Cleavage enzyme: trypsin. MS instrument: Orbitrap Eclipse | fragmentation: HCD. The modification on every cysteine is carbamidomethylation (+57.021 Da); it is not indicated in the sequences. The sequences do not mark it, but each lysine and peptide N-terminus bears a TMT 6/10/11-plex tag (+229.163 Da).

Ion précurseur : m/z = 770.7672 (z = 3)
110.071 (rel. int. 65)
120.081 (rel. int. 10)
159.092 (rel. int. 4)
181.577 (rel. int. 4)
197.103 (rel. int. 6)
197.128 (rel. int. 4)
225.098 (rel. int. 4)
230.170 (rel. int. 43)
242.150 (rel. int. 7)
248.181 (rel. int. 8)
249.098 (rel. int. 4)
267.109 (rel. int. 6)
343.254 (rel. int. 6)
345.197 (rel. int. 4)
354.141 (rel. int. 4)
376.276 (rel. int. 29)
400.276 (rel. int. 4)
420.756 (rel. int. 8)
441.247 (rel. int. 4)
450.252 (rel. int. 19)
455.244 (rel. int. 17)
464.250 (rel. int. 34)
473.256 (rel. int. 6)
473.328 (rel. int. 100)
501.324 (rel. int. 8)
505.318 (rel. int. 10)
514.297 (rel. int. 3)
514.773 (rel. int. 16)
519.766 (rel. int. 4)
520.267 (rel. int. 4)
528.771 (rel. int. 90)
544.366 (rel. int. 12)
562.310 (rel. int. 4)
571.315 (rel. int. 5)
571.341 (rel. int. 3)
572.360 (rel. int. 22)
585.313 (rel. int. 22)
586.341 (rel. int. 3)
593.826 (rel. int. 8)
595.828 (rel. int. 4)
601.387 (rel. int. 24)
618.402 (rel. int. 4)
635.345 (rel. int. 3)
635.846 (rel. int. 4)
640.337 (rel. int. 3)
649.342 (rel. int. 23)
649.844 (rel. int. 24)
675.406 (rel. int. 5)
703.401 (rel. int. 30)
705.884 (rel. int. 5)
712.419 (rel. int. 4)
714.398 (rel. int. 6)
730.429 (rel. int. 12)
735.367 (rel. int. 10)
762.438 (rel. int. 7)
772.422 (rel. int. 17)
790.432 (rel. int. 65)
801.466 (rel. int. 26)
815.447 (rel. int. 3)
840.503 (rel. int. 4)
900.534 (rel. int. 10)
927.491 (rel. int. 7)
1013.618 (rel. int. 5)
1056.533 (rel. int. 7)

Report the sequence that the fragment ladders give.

Precursor: m/z 770.7672; charge: 3+; neutral mass: 2309.280 Da.

y series, C-terminal residue first, counted from water plus a proton (19.018):
y1 376.276: +357.258 = K(+229.16)
y2 473.328: +97.052 = P
y3 544.366: +71.038 = A
y4 601.387: +57.021 = G
y5 730.429: +129.042 = E
y6 801.466: +71.037 = A
y7 900.534: +99.068 = V
y8 1013.618: +113.084 = L/I
Delta (MH+ - last y): 1296.67 = a gap of unknown composition

b series, N-terminal residue first, counted from a proton (1.007):
b1 343.254: +342.247 = L/I with the terminal +229.16
b2 400.276: +57.022 = G
b3 501.324: +101.048 = T
b4 572.360: +71.036 = A
b5 703.401: +131.041 = M
b6 790.432: +87.031 = S
b7 927.491: +137.059 = H
b8 1056.533: +129.042 = E

Between the cleavages of b 1056.533 and y 1013.618, by the precursor mass: 241.14 = a gap consistent with L/I + Q

These singly charged ions give only part of the sequence: LGTAMSHE<gap 241.14>LVAEGAPK. Each L may be isoleucine.

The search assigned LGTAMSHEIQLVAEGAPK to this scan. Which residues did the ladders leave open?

- IQ: calculated 241.143, observed 241.14
Calculated mass 2309.282 Da; observed 2309.280 Da.

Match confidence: high, 99%
Labelled peaks: 110.071 = immonium H; 197.103 = int(SH-CO); 225.098 = int(SH); 230.170 = cleaved tag; 242.150 = int(IQ); 249.098 = int(HE-H2O); 267.109 = int(HE); 343.254 = b1; 354.141 = int(SHE); 376.276 = y1; 400.276 = b2; 455.244 = b7-H2O++; 464.250 = b7++; 473.328 = y2; 501.324 = b3; 519.766 = b8-H2O++; 520.267 = b8-H2O++ isotope; 528.771 = b8++; 544.366 = y3; 571.341 = y9++; 572.360 = b4; 585.313 = b9++; 601.387 = y4; 640.337 = b10-H2O++; 649.342 = b10++; 649.844 = b10++ isotope; 675.406 = a5; 703.401 = b5; 705.884 = b11++; 712.419 = y5-H2O; 730.429 = y5; 762.438 = a6; 772.422 = b6-H2O; 790.432 = b6; 801.466 = y6; 900.534 = y7; 927.491 = b7; 1013.618 = y8; 1056.533 = b8